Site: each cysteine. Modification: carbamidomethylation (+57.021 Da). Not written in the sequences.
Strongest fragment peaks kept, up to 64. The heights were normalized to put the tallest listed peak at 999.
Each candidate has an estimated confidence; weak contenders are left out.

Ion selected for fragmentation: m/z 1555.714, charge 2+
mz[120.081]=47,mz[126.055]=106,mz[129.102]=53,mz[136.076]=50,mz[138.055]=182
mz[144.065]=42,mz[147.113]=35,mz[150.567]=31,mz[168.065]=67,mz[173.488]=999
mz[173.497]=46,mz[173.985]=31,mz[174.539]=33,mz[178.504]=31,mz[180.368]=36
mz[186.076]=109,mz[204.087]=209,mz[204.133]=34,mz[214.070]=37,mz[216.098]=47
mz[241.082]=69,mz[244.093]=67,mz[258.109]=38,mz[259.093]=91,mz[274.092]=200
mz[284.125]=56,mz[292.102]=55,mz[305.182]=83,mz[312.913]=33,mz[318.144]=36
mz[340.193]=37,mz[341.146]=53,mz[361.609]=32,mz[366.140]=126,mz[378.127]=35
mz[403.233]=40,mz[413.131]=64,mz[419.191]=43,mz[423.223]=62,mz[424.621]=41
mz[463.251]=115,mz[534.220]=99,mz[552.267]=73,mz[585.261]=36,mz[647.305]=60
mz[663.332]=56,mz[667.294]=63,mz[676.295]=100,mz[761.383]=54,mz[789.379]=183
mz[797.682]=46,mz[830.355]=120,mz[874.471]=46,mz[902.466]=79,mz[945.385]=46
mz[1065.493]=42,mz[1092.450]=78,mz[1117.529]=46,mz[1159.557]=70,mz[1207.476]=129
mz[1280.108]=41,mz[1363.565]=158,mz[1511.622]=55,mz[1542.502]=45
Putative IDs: {"LPGYTDAALQEAQEIFGVDFDYDEFEK": "99%"}
Mods: none; Molecular formula: C142H200N30O49; Bond coverage: 13 of 26; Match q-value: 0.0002; Organism: Homo sapiens; Precursor neutral mass: 3109.413 Da
Annotated peaks: 789.379 [b8+], 1363.565 [y11+], 1207.476 [y9+], 830.355 [y6+], 534.220 [internal PGYTD], 902.466 [b9+], 1092.450 [y8+], 552.267 [y4+], 1159.557 [b11+], 667.294 [y5+], 423.223 [y3+], 647.305 [b6+], 761.383 [a8+], 129.102 [y1-H2O+], 136.076 [imm(Y)], 120.081 [imm(F)], 945.385 [y7+], 874.471 [a9+], 419.191 [internal PGYT], 258.109 [internal DAA], 318.144 [internal PGY], 147.113 [y1+], 378.127 [internal DFD]

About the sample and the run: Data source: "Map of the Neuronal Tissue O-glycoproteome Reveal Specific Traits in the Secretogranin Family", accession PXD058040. Origin (species): Homo sapiens. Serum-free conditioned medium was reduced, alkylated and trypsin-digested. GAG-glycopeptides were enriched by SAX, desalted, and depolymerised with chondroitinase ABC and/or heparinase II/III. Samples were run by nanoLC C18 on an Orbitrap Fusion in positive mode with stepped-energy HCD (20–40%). Sample details: strain: SH-SY5Y; material: conditioned culture medium (secretome); genotype: wild type; medium: serum-free RPMI. Cleavage enzyme: trypsin. The spectra come from Orbitrap Fusion, and fragmentation was by HCD.